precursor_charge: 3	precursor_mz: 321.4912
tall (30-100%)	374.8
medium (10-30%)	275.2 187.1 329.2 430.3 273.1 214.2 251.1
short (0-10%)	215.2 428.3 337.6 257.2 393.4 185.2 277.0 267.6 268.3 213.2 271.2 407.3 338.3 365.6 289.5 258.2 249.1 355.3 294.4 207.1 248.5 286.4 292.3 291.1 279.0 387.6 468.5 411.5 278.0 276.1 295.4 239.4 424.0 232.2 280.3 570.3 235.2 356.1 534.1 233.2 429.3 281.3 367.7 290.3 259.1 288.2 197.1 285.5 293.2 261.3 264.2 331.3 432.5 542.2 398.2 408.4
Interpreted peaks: 374.8 y6 2+ | 430.3 y3-NH3 | 187.1 a2
Suggested sequence: DVVDSHYK (prob. 0.80) / something else (prob. 0.20)

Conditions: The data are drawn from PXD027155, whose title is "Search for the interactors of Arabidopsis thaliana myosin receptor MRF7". The sample derives from Arabidopsis thaliana. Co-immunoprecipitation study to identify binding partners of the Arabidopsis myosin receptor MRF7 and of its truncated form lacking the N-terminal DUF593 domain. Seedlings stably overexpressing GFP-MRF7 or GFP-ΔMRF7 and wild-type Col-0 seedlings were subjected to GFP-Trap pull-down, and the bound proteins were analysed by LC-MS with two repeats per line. Experimental condition: strain: Col-0; material: whole seedlings; genotype: overexpression of GFP-ΔMRF7 (lacking DUF593); treatment: GFP-Trap pull-down; time: 2 weeks; medium: half-strength MS agar; extract: GFP-Trap co-immunoprecipitate, in-gel trypsin digest. Enzyme: trypsin. Run on LTQ Orbitrap Velos, fragmented with CID. Low-resolution MS/MS; allow 0.5 m/z on fragment masses.